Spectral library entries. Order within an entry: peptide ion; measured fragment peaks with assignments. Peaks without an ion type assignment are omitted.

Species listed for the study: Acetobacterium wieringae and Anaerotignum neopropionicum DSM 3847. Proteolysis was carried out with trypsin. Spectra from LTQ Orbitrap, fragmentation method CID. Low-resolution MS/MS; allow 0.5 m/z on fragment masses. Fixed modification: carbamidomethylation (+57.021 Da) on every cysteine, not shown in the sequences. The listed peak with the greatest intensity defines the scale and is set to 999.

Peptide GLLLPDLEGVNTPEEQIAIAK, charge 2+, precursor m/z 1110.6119
722.2(87) "b7"
851.5(165) "b8"
903.8(238) "y17-H2O++"
908.5(70) "b9"
912.7(999) "y17++"
969.2(406) "y18++"
989.4(105) "b10-H2O"
998.7(589) "y9"
999.6(70) "y9 M+1"
1007.4(365) "b10"
1008.5(102) "b10 M+1"
1025.8(85) "y19++"
1099.6(315) "y10"
1100.6(59) "y10 M+1"
1195.6(103) "y11-H2O"
1213.6(653) "y11"
1214.6(175) "y11 M+1"
1222.5(213) "b12"
1223.6(59) "b12 M+1"
1369.7(653) "y13"
1370.7(189) "y13 M+1"
1498.7(230) "y14"
1499.8(115) "y14 M+1"
1611.9(102) "y15"
1806.9(61) "y17-NH3"
1824.0(501) "y17"
1824.9(324) "y17 M+1"
1985.1(63) "b19-H2O"
P(correct): 99%

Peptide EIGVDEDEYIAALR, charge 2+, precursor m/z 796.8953
288.2(85) "y2"
359.4(210) "y3"
430.4(367) "y4"
496.3(51) "b5-H2O"
543.5(198) "y5"
625.3(40) "b6-H2O"
675.9(61) "y12++"
706.4(205) "y6"
835.7(145) "y7"
869.4(93) "b8-H2O"
950.5(255) "y8"
1079.6(208) "y9"
1163.5(86) "b10"
1176.5(68) "y10-H2O"
1194.5(999) "y10"
1216.5(106) "b11-H2O"
1350.8(214) "y12"
P(correct): 99%

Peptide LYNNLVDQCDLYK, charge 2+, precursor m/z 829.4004
310.1(81) "y2"
477.0(75) "a4"
590.3(71) "a5"
601.4(235) "b5-NH3"
618.1(218) "b5"
698.4(82) "y5"
717.2(250) "b6"
820.3(183) "prec-H2O++"
941.5(999) "y7"
1040.4(919) "y8"
1041.5(128) "y8 M+1"
1153.6(103) "y9"
1330.6(77) "b11-H2O"
1348.6(160) "b11"
1381.5(93) "y11"
P(correct): 99%

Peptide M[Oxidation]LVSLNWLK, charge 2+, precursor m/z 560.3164
233.2(254) "a2"
261.1(187) "b2"
342.1(43) "b3-H2O"
360.0(285) "b3"
447.3(45) "b4"
542.4(255) "b5-H2O"
543.4(344) "y4-NH3 or b5-NH3"
551.7(164) "prec-H2O++"
673.5(171) "y5"
760.4(999) "y6"
761.4(324) "y6 M+1"
859.5(965) "y7"
P(correct): 99%